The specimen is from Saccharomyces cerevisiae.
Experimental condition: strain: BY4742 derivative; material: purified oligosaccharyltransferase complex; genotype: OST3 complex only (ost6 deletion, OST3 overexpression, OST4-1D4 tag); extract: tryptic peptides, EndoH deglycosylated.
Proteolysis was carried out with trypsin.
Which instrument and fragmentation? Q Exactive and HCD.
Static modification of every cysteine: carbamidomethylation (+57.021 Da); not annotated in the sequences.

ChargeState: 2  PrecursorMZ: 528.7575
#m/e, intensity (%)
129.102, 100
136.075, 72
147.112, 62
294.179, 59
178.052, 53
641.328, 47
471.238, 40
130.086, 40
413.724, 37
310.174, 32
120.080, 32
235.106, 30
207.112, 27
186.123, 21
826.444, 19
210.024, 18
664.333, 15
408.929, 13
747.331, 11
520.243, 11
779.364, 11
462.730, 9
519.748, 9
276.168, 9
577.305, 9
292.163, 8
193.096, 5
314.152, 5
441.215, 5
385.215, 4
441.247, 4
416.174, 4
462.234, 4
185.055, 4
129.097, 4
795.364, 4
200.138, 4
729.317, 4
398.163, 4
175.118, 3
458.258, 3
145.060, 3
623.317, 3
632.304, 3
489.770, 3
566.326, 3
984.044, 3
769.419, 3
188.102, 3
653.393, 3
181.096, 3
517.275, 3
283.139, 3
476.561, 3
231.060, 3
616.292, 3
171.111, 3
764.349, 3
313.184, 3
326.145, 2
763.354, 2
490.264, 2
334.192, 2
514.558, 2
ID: DN[Deamidated]GKLSMYK, probability 0.99
Precursor error: +4.4 ppm | Share of listed intensity explained: 60% | Protein match: Dolichyl-diphosphooligosaccharide--protein glycosyltransferase subunit SWP1 (SWP1, Q02795) | Position in protein: 102-110 | Precursor neutral mass: 1055.500 Da | Stretches of unproven order: L5-S6
Labelled peaks: y1-H2O 129.102, immonium Y 136.075, y1 147.112, y5 641.328, y8²⁺ 471.238, y1-NH3 130.086, y7²⁺ 413.724, y2 310.174, GK internal 186.123, y7 826.444, b7 747.331, precursor-NH3²⁺ 520.243, y8-NH3²⁺ 462.730, precursor-H2O²⁺ 519.748, y2-H2O 292.163, y3 441.215, y6²⁺ 385.215, b4 416.174, y8-H2O²⁺ 462.234, b7-H2O 729.317, b4-H2O 398.163, y5-H2O 623.317, y6 769.419, b2 231.060, b6 616.292